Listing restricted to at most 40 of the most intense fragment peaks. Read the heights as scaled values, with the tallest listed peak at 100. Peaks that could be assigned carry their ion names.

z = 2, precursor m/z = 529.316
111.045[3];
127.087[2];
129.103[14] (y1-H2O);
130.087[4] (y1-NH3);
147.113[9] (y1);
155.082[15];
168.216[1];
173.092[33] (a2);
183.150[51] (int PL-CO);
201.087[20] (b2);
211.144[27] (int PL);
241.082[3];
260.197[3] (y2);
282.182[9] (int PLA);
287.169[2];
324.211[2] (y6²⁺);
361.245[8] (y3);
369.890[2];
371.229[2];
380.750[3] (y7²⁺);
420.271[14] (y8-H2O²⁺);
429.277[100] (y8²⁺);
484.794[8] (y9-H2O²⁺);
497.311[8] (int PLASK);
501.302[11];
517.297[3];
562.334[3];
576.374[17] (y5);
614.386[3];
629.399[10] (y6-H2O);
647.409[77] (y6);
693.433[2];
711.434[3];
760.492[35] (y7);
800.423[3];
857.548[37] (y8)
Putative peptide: AEPLASKTLK (confidence 0.99)
PTMs: none; Molecular formula: C47H84N12O15; Monoisotopic mass: 1056.6179 Da; Explained intensity: 90%; Source protein: Receptor expression-enhancing protein 2 (REEP2, Q9BRK0); Protein positions: 229-238; Taxon: Homo sapiens; Precursor neutral mass: 1056.617 Da

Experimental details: Source species: Homo sapiens. The enzyme used for digestion was trypsin. Which fragmentation method? HCD.